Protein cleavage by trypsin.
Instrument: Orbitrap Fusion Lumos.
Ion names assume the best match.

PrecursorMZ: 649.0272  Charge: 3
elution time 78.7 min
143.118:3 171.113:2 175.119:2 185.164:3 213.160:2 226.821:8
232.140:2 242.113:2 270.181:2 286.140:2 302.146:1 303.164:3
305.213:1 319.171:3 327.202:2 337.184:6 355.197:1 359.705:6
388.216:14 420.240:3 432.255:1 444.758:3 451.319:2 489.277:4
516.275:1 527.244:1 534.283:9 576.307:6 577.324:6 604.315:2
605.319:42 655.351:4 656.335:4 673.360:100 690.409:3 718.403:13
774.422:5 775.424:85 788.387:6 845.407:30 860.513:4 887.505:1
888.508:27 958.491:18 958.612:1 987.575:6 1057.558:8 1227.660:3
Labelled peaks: 175.119 y1, 232.140 y2, 319.171 y3, 432.255 y4, 489.277 y5, 576.307 y6, 673.360 y7, 337.184 y7(2+), 788.387 y8, 845.407 y9, 958.491 y10, 1057.558 y11, 1227.660 y13, 420.240 b1, 534.283 b2, 605.319 b3, 718.403 b4, 775.424 b5, 888.508 b6, 987.575 b7, 302.146 y3-NH3, 655.351 y7-H2O, 656.335 y7-NH3, 516.275 b2-H2O, 577.324 a3, 690.409 a4, 860.513 a6, 143.118 IG-CO internal, 171.113 IG internal, 185.164 IV-CO internal, 213.160 IV internal, 242.113 PSG internal, 270.181 GIV internal, 286.140 LGD internal, 355.197 PSGI internal, 305.213 cleaved tag
Sequence: [TMTpro]-DNAIGIVLGDPSGISGR (0.99)
Modified residues: a TMTpro tag on the N-terminus
Chemical formula: C77[13C]7H142N22[15N]2O28
Calculated monoisotopic mass: 1944.0601 Da
Precursor mass error: -0.2 ppm
Intensity explained: 89%
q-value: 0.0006
Protein: Outer membrane protein beta-barrel domain-containing protein (Bd1703, Q6MMD2)
Observed mass: 1944.060 Da
Stretches of unproven order: none